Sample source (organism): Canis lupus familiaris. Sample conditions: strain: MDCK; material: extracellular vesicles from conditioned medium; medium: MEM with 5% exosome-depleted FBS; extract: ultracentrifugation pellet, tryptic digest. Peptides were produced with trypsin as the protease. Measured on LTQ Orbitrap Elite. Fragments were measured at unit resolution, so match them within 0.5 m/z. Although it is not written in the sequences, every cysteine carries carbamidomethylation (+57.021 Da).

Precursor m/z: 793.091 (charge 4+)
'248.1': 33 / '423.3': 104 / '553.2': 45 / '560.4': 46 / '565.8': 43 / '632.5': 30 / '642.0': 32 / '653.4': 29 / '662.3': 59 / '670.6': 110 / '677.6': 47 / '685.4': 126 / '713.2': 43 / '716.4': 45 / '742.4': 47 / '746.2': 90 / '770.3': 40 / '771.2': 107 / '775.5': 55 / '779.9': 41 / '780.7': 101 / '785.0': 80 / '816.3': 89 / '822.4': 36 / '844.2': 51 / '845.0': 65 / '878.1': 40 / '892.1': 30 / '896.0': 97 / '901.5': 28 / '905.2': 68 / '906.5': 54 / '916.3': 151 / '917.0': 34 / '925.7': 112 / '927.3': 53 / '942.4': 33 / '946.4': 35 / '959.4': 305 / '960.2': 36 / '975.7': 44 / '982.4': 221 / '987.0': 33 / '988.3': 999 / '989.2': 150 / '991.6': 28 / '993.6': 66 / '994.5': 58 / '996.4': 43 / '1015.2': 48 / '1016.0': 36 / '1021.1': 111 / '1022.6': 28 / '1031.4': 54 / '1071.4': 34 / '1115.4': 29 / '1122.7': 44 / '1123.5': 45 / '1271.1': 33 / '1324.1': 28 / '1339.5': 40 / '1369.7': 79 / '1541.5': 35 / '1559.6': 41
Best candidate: AHSVEECRCPIGYAGLSCESCDAHFTR
ID confidence: almost certain
Could also be: none close
Elemental formula: C129H197N41O45S4 | Calculated mass: 3168.3270 Da | Cleavages seen: 12 of 26 | Measured neutral mass: 3168.335 Da | Order taken from the database: A1-V4, C7-C9, P10-I11, G12-Y13, G15-L16, S17-C18, S20-C21, D22-A23, F25-R27
Peak labels:
* 916.3 = y16^2+
* 685.4 = y11^2+
* 925.7 = y23^3+
* 1021.1 = y18^2+
* 670.6 = b11^2+
* 423.3 = y3
* 780.7 = b13^2+ or y20-H2O^3+
* 746.2 = y6
* 816.3 = b14^2+
* 1369.7 = y11
* 993.6 = y8
* 560.4 = y4
* 1122.7 = y9
* 1559.6 = b13
* 1339.5 = b11
* 770.3 = y13^2+
* 653.4 = b6